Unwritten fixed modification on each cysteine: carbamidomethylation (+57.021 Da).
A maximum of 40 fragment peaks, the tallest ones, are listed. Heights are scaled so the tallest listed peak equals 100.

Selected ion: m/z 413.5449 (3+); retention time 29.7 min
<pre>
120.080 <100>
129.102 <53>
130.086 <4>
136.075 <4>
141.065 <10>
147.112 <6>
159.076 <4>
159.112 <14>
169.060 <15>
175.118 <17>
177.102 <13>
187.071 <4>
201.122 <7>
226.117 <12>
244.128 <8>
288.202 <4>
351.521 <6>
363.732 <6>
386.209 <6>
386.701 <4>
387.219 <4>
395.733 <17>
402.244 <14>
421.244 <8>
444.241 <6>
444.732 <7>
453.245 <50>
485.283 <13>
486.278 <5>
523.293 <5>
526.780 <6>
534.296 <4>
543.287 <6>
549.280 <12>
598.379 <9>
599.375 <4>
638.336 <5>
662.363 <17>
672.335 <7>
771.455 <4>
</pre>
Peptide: EGFDKLM(ox)NLR (prob. 99%)
Chemical formula: C53H87N15O17S
Calculated monoisotopic mass: 1237.6125 Da
Bonds covered: 8 of 9
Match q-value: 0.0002
From protein: Puromycin-sensitive aminopeptidase (pam-1, Q4TT88)
Observed mass: 1237.613 Da
Identified fragments: [(120.080, "imm F"), (453.245, "y7++"), (395.733, "y6++"), (175.118, "y1"), (662.363, "y5"), (169.060, "b2-H2O"), (402.244, "y3"), (485.283, "y4-CH4SO"), (549.280, "y4"), (421.244, "y7-CH4SO++"), (244.128, "DK internal"), (444.732, "y7-NH3++"), (672.335, "b6-H2O"), (444.241, "y7-H2O++"), (363.732, "y6-CH4SO++"), (526.780, "y8++"), (351.521, "y8+++"), (159.076, "a2"), (288.202, "y2"), (187.071, "b2"), (387.219, "y6-NH3++")]

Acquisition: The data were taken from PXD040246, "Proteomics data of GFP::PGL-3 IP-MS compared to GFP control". This one is from Caenorhabditis elegans. Recorded for this sample: material: embryos; treatment: heat stress (26 °C); extract: GFP-Trap immunoprecipitation. Protease used: trypsin. Instrument: Orbitrap Exploris 480, HCD.